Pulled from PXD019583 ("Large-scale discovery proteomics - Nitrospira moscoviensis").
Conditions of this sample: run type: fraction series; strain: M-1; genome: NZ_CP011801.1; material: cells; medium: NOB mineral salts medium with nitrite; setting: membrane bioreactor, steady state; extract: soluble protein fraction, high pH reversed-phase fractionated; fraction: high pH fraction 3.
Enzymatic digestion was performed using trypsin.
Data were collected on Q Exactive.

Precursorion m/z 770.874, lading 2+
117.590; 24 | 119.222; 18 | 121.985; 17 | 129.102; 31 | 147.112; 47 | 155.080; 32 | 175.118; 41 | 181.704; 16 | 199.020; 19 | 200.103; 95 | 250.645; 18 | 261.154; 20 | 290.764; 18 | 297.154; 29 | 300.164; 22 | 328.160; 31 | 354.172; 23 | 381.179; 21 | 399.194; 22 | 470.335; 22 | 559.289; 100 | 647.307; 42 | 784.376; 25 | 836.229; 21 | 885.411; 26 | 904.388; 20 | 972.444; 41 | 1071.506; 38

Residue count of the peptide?
It has 17 residues.

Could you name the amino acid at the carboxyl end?
Lysine, i.e. K.

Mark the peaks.
147.112	y1
261.154	y3
647.307	y6
784.376	y7
885.411	y8
972.444	y9
1071.506	y10
200.103	b3
328.160	b5
399.194	b6
129.102	y1-H2O
381.179	b6-H2O
300.164	a5

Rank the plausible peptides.
AGAAGAAVSTHWAEGGK (99%)

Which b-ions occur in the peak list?
b3, b5 and b6.

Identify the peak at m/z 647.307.
Peak at m/z 647.307, assigned y6: the last 6 residues (WAEGGK), charge 1+.